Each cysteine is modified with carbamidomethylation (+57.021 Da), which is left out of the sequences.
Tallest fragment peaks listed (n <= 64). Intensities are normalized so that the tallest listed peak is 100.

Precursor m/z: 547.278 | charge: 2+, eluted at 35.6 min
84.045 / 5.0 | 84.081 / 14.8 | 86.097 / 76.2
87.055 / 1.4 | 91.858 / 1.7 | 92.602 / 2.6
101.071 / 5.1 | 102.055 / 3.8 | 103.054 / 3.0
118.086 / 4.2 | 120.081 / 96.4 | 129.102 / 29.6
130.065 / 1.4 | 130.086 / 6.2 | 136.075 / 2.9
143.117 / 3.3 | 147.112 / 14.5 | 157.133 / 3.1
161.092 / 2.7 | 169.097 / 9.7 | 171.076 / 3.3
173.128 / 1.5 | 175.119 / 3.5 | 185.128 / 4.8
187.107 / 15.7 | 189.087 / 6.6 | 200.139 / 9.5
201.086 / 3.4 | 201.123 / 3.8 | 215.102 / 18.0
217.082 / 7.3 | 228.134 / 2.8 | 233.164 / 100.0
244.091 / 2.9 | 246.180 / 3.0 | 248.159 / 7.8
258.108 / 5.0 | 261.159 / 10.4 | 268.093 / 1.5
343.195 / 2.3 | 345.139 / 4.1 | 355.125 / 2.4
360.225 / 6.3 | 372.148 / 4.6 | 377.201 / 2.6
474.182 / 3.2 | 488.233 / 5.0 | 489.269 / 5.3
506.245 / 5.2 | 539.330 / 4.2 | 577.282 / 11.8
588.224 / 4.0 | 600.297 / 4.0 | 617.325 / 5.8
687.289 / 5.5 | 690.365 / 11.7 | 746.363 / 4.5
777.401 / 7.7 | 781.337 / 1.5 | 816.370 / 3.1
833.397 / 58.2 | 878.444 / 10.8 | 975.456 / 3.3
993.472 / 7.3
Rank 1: FISEQENVK (99%)
PTMs: none
Formula: C48H76N12O17
Cleavages seen: 7 of 8
Protein match: Replication factor C subunit 2 (RFC2, P40348)
Taxon: Saccharomyces cerevisiae
Order taken from the database: F1-I2
Ion assignments: {"147.11": "y1", "246.18": "y2", "360.23": "y3", "489.27": "y4", "617.33": "y5", "746.36": "y6", "833.40": "y7", "261.16": "b2", "129.10": "y1-H2O", "130.09": "y1-NH3", "343.20": "y3-NH3", "600.30": "y5-NH3", "816.37": "y7-NH3", "233.16": "a2", "173.13": "internal IS-CO", "189.09": "internal SE-CO", "201.12": "internal IS", "217.08": "internal SE", "244.09": "internal EN", "258.11": "internal EQ", "345.14": "internal SEQ", "372.15": "internal QEN", "474.18": "internal SEQE", "84.05": "imm. E-H2O", "84.08": "imm. K-NH3", "86.10": "imm. L/I", "87.06": "imm. N", "101.07": "imm. Q", "102.06": "imm. E", "120.08": "imm. F"}

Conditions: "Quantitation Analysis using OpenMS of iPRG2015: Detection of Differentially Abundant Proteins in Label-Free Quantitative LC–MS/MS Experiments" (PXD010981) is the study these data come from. In terms of species, the sample is from Saccharomyces cerevisiae. Benchmark study testing how statistical analysis affects the detection of differentially abundant proteins in label-free LC-MS/MS. Four samples with a constant yeast tryptic digest background were spiked with six proteins at different known amounts, and each sample was analysed in three acquisitions. This project holds the OpenMS analysis exported to mzTab. Experimental condition: strain: S288c (ATCC 204508); material: tryptic digest of whole cells with spiked-in protein digests; spike-in mixture: sample 1. Cleaved with trypsin. Data were collected with HCD fragmentation on Q Exactive.